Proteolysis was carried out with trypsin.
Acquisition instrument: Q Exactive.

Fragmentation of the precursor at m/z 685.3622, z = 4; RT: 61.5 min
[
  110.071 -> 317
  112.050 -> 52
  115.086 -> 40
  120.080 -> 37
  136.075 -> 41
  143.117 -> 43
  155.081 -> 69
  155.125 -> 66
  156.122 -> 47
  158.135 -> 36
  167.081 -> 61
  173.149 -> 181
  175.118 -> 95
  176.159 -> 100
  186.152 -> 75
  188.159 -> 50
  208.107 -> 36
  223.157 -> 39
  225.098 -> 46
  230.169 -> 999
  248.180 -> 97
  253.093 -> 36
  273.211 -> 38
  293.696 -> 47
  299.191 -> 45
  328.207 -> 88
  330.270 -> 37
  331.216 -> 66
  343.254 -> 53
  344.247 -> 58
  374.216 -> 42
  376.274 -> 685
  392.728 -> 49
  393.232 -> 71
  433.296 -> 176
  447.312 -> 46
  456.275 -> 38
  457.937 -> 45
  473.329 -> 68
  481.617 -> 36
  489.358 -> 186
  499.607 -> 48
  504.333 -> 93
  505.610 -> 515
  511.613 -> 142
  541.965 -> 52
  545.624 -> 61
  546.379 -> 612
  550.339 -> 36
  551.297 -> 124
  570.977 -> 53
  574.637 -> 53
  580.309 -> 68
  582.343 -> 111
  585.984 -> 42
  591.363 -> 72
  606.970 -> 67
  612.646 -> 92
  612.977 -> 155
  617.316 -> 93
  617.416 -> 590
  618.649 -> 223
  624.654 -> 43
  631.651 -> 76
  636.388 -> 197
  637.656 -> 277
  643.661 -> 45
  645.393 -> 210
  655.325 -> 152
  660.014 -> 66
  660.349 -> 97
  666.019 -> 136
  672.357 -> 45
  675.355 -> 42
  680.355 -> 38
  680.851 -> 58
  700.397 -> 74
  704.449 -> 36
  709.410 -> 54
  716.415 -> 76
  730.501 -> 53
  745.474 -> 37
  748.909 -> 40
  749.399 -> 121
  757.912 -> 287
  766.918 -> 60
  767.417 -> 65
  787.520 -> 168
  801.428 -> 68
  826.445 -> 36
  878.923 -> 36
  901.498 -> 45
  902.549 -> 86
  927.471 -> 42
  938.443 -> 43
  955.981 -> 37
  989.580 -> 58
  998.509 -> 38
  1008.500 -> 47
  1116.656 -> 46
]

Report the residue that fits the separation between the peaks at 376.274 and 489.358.
The difference is 113.084, which corresponds to leucine or isoleucine (L/I), residue mass 113.084.

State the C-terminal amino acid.
Lysine, i.e. K.

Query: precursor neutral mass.
Applying (m/z − 1.00728) × 4 yields 2737.420 Da.

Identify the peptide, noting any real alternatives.
(tmt)-RSLS(ph)EEK(tmt)EDHSDGLAGLK(tmt) - 95%

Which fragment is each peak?
230.169 cleaved tag; 376.274 y1; 546.379 y3; 617.416 y4; 110.071 imm H; 757.912 b9-H3PO4^2; 489.358 y2; 787.520 y6; 328.207 b4-H3PO4^2; 902.549 y7; 700.397 b8-H3PO4^2; 989.580 y8; 730.501 y5; 392.728 b5-H3PO4^2; 293.696 b3^2; 927.471 b12-H3PO4^2; 456.275 b2-NH3; 955.981 b13-H3PO4^2; 826.445 b10-H3PO4^2

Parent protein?
Microtubule-associated serine/threonine-protein kinase 2 (MAST2, Q6P0Q8), residues 873 to 890.

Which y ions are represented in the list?
y1, y2, y3, y4, y5, y6, y7 and y8.

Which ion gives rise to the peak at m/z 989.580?
The peak at m/z 989.580 comes from y8, that is, the last 8 residues (SDGLAGLK), charge 1+.

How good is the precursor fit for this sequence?
Calc. m/z 685.3637, error -2.2 ppm.